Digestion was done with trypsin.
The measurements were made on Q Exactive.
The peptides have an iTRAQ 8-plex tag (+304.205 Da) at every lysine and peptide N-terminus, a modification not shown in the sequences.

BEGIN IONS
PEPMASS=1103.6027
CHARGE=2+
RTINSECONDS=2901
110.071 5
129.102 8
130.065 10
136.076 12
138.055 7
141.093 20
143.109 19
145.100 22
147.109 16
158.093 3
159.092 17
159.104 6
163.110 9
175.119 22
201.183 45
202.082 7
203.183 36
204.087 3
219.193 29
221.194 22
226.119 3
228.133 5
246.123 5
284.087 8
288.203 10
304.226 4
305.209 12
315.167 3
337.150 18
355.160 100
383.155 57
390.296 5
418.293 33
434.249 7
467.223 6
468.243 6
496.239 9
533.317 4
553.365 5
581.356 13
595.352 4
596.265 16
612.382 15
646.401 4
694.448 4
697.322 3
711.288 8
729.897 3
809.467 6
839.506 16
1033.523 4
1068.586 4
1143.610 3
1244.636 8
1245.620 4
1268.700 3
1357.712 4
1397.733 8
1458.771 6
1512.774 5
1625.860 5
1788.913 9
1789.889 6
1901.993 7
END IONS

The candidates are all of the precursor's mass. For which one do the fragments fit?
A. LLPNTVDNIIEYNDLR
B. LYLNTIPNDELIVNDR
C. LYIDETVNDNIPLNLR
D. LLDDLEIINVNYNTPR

C, which is LYIDETVNDNIPLNLR. Count of matched b and y ions: 4 for A, 7 for B, 14 for C and 4 for D.

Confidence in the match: 0.99
Matched peaks:
175.119  y1
288.203  y2
612.382  y5
839.506  y7
1068.586  y9
1268.700  y11
1397.733  y12
1512.774  y13
1625.860  y14
1788.913  y15
418.293  b1
581.356  b2
694.448  b3
809.467  b4
158.093  y1-17
595.352  y5-17
1901.993  b14-17
390.296  a1
553.365  a2
315.167  internal TVN
136.076  Imm-Y